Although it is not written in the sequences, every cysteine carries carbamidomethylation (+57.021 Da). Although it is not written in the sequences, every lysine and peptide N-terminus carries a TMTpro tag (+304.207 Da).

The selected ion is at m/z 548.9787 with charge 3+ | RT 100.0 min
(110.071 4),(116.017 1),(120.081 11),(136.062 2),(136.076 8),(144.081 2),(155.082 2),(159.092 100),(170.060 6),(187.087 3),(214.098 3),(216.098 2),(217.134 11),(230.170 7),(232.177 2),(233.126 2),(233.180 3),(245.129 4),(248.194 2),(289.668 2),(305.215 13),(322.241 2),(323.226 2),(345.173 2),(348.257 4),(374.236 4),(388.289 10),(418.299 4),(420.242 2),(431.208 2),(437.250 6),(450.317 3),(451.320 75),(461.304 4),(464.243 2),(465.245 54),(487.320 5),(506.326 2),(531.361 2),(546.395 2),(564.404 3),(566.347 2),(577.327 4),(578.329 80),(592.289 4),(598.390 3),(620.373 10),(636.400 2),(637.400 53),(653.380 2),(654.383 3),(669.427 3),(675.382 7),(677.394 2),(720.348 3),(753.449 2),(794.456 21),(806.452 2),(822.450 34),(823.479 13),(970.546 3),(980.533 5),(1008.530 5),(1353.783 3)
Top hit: CIPFWWK
ID confidence: high, 99%
Other contenders: none
PTMs: only the fixed ones
Chemical formula: C69[13C]14H119N13[15N]4O15S
Monoisotopic mass: 1643.9143 Da
Explained intensity: 79%
Bond coverage: 6 of 6
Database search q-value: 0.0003
Observed mass: 1643.914 Da
Residues the ladder does not order: none
Annotated peaks: 120.081 (imm(F)); 159.092 (imm(W)); 217.134 (int(PF-CO)); 245.129 (int(PF)); 305.215 (cleaved tag); 431.208 (int(PFW)); 437.250 (a1); 451.320 (y1); 465.245 (b1); 578.329 (b2); 620.373 (y2-NH3); 637.400 (y2); 675.382 (b3); 794.456 (a4); 806.452 (y3-NH3); 822.450 (b4); 823.479 (y3); 970.546 (y4); 980.533 (a5); 1008.530 (b5)

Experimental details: The material is from Rattus norvegicus. Digestion of the proteins employed trypsin. Spectra were acquired on Q Exactive HF.